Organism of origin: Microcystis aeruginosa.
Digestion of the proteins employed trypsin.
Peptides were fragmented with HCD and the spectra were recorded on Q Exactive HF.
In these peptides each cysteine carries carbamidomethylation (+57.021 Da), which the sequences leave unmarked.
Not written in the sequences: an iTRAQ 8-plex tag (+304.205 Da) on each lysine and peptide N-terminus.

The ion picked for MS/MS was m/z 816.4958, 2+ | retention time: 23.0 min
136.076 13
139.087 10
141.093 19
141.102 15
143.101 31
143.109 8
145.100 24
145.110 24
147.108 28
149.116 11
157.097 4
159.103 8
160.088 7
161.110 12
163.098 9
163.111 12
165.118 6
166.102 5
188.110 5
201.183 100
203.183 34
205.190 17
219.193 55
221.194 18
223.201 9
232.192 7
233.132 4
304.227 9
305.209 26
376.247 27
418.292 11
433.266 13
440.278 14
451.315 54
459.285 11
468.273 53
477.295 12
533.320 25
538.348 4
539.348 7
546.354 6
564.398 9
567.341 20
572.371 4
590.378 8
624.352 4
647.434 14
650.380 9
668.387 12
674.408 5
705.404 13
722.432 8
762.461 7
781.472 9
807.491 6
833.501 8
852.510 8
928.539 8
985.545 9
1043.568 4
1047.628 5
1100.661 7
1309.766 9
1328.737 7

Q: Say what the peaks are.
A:
451.32	y1 +K
564.40	y2 +I
533.32	y7²⁺
468.27	b1 +Y
567.34	b2 +V
668.39	b3 +T
781.47	b4 +L
852.51	b5 +A
647.43	y3-H2O
762.46	y4-H2O
833.50	y5-H2O
1047.63	y7-H2O
650.38	b3-H2O
440.28	a1
539.35	a2
807.49	p-H2O²⁺
136.08	Y immonium
305.21	tag ion

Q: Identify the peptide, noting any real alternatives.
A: YVTLADTIK
Posterior probability: 0.99

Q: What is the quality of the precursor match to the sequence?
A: From the calculated m/z, 816.4950, an error of +0.9 ppm follows.

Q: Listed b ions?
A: b1, b2, b3, b4 and b5.